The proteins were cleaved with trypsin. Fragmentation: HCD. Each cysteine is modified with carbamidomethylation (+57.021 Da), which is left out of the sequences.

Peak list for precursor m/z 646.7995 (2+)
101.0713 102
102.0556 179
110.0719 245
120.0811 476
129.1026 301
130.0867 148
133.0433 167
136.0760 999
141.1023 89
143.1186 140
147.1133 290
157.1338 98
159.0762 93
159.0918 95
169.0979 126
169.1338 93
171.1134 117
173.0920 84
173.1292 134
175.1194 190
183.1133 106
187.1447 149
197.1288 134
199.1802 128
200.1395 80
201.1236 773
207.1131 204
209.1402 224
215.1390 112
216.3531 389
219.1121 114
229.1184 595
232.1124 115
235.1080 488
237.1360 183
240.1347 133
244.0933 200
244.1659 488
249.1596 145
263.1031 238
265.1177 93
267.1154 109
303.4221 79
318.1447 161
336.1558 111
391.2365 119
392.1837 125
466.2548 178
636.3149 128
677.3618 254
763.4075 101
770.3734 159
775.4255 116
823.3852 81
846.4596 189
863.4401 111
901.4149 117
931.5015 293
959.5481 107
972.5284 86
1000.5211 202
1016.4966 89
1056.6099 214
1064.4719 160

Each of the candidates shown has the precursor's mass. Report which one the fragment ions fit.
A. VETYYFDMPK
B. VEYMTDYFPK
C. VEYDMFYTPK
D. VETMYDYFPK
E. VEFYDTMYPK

The answer is B. Tally of matched b and y ions: 4 for A, 8 for B, 6 for C, 5 for D and 4 for E.

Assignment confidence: near certain
Fragment annotation: 147.1133 (y1), 244.1659 (y2), 391.2365 (y3), 770.3734 (y6), 901.4149 (y7), 1064.4719 (y8), 229.1184 (b2), 392.1837 (b3), 129.1026 (y1-H2O), 130.0867 (y1-NH3), 201.1236 (a2), 102.0556 (immonium E), 120.0811 (immonium F), 136.0760 (immonium Y)